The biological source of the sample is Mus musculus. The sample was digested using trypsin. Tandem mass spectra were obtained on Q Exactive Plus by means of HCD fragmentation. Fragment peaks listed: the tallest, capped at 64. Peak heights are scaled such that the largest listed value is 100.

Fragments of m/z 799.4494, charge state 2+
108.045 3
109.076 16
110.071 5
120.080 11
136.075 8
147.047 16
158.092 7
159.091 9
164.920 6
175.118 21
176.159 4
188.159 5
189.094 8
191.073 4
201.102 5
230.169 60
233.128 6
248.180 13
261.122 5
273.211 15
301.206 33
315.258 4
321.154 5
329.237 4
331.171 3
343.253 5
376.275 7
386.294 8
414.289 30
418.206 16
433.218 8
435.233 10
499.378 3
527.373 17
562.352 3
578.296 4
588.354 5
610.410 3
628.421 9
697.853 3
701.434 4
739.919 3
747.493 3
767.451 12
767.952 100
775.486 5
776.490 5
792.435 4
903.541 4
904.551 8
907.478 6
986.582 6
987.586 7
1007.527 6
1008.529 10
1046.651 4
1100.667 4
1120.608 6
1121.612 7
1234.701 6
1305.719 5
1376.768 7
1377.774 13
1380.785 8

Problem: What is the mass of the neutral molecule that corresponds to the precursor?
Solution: 1596.884 Da. Working: subtract the proton mass 1.00728 from the m/z, then multiply by 2.

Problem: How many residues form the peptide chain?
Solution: The peptide has 12 residues.

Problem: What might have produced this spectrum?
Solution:
  [TMT6plex]-ALITFAGM[Oxidation]IPYR: confident

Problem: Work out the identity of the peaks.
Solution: imm(F) = 120.080 | imm(Y) = 136.075 | y1-NH3 = 158.092 | y1 = 175.118 | intact tag = 230.169 | a1 = 273.211 | b1 = 301.206 | y2-NH3 = 321.154 | a2 = 386.294 | b2 = 414.289 | y3-NH3 = 418.206 | y3 = 435.233 | a3 = 499.378 | b3 = 527.373 | b4-H2O = 610.410 | b4 = 628.421 | a5 = 747.493 | prec-CH4SO 2+ = 767.451 | b5 = 775.486 | b7 = 903.541 | b8-CH4SO = 986.582 | y9-CH4SO = 1007.527 | y10-CH4SO = 1120.608 | y10-CH4SO M+1 = 1121.612

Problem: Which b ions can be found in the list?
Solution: b1, b2, b3, b4, b5 and b7.

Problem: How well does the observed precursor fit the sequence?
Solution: Theoretical m/z = 799.4523, thus error = -3.6 ppm.

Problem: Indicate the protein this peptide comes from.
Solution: Nuclear pore complex protein Nup93 (Nup93, Q8BJ71), residues 791 to 802.

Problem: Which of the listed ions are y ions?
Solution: y1 and y3.